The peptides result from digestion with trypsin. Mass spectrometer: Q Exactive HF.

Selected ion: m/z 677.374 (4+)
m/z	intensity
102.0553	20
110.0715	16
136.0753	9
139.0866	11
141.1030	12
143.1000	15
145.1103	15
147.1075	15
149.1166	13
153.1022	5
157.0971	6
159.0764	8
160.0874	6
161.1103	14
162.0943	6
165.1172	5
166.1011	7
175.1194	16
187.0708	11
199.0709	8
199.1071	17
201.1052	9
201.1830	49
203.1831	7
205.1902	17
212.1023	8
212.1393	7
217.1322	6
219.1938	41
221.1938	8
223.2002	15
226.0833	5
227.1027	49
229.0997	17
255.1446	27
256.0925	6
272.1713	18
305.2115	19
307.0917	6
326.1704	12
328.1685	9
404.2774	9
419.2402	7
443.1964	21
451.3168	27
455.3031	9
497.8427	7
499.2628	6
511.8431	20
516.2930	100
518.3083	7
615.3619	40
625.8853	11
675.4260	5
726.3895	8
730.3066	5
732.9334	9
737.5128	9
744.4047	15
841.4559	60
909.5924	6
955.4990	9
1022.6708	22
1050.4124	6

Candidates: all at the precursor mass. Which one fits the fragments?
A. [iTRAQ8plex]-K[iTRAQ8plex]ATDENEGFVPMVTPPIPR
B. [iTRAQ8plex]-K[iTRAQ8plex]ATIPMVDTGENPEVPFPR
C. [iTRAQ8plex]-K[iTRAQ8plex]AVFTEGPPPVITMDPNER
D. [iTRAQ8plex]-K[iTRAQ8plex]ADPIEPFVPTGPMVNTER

Best fit: B

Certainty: high
Marked peaks: 102.0553 E immonium, 159.0764 int TG, 175.1194 y1, 187.0708 int GE, 199.1071 int PE-CO, 201.1052 int PM-CO, 212.1023 int NP, 227.1027 int PE, 229.0997 int PM, 255.1446 y2-NH3, 272.1713 y2, 305.2115 intact tag, 326.1704 int PEV, 328.1685 int PMV, 419.2402 y3, 443.1964 int PMVD, 455.3031 b3^2, 499.2628 y4-NH3, 511.8431 b4^2, 516.2930 y4, 615.3619 y5, 625.8853 b6^2, 675.4260 b7^2, 726.3895 y6-H2O, 732.9334 b8^2, 737.5128 b1, 744.4047 y6, 841.4559 y7, 909.5924 b3, 955.4990 y8